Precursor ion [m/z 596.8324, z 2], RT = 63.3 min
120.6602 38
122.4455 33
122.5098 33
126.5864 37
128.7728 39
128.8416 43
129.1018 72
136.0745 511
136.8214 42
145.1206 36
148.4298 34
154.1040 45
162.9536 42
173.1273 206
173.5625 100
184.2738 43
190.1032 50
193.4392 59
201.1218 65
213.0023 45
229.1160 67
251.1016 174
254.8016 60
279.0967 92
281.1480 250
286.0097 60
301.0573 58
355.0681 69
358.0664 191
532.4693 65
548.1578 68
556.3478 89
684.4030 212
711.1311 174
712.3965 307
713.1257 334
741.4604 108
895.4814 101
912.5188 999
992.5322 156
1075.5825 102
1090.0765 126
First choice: SLKNLQLDYV
P(correct): 98%
Runners-up: -
Mods: none | Molecular formula: C54H89N13O17 | Theoretical neutral mass: 1191.6499 Da | Matched intensity: 56% | Backbone bonds with an ion: 5 of 9 | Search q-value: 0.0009 | Cleavage: one end was not made by the enzyme
Peak annotations: Imm-Y = 136.07, a2 = 173.13, b2 = 201.12, internal LD = 229.12, internal DY-28 = 251.10, internal DY = 279.10, y2 = 281.15, b5 = 556.35, b6 = 684.40, b8-17 = 895.48, b8 = 912.52, y8 = 992.53, b9 = 1075.58

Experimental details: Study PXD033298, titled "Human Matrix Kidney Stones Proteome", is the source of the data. Sample organism: Homo sapiens. Recorded for this sample: material: kidney matrix stone; clinical group: nephrolithiasis; extract: guanidine HCl/EDTA protein extract, tryptic digest. The peptides come from proteins digested with trypsin. The spectra were recorded on Orbitrap Fusion.